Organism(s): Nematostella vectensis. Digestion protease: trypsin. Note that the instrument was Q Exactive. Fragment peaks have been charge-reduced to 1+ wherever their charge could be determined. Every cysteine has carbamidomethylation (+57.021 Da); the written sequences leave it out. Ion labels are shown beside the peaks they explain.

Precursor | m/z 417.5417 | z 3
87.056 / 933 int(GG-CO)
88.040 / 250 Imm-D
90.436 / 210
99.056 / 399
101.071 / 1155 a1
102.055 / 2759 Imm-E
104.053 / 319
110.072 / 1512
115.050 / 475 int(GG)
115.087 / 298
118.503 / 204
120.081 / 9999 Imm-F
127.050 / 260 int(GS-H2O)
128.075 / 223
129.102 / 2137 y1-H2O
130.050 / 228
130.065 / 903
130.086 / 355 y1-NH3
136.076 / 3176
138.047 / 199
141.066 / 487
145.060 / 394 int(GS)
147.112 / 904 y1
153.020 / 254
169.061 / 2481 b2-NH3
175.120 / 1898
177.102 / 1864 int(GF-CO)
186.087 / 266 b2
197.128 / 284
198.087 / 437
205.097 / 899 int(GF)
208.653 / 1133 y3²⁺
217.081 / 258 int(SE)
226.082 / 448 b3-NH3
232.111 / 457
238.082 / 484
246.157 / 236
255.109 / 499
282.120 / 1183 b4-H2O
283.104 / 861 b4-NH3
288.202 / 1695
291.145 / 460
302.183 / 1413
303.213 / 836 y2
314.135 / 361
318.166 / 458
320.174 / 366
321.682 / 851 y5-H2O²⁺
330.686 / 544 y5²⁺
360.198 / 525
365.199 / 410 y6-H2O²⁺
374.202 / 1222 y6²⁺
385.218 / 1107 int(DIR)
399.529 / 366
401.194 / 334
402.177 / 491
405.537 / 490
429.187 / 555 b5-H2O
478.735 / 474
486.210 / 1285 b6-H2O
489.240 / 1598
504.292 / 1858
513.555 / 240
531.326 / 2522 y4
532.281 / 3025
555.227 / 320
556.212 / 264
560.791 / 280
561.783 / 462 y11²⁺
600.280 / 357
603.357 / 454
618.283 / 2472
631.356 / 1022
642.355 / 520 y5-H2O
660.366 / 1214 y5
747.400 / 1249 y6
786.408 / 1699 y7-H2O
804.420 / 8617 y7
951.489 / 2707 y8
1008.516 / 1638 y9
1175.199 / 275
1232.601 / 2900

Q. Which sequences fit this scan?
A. QGGGFGSEDIRK (very strong)

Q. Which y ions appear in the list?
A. y1, y2, y3, y4, y5, y6, y7, y8, y9 and y11.

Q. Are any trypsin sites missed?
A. 1 missed, following R11.

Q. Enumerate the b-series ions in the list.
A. b2.